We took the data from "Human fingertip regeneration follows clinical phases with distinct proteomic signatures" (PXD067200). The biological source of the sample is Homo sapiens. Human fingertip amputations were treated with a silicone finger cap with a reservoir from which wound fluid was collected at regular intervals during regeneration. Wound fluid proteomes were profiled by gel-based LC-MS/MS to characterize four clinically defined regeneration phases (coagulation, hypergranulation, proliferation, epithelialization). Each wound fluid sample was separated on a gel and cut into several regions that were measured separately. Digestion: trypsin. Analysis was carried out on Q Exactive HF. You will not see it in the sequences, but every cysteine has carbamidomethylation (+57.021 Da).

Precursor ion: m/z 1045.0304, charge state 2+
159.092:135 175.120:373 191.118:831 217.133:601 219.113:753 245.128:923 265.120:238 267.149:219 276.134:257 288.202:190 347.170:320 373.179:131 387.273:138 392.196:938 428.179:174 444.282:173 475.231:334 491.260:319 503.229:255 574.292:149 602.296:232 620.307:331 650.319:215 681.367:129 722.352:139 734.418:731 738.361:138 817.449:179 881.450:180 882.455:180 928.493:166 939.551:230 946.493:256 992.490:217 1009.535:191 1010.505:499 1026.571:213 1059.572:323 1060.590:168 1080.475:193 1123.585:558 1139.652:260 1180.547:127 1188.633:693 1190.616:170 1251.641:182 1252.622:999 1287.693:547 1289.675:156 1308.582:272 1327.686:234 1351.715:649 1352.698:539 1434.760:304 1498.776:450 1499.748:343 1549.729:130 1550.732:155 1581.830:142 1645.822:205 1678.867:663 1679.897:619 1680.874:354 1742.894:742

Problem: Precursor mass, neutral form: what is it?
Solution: Computed: 2088.046 Da. Method: (m/z − 1.00728) × 2.

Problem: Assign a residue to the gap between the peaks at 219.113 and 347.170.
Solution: It works out to 128.057, which fits glutamine (Q) (residue mass 128.059).

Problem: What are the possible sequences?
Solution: AFQPFFVELT(+27.99)M(+15.99)PYSVIR
Confidence: 90%

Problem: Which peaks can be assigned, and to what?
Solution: y1 (175.120), a2 (191.118), b2 (219.113), y2 (288.202), b3 (347.170), y3 (387.273), internal PFF (392.196), internal PFFVE (620.307), y6 (734.418), b6 (738.361), y7 (881.450), y7 isotope (882.455), y8-CH4SO (946.493), y8-H2O (992.490), y8 (1010.505), y9 (1123.585), y10-CH4SO (1188.633), y10 (1252.622), y11-CH4SO (1287.693), y11 (1351.715), y12-CH4SO (1434.760), y12 (1498.776), y13-CH4SO (1581.830), y13 (1645.822), y14 (1742.894)

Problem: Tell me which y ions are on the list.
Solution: y1, y2, y3, y6, y7, y8, y9, y10, y11, y12, y13 and y14.

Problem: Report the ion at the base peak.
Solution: The m/z 1252.622 peak is y10, meaning the last 10 residues (ELTMPYSVIR), charge 1+.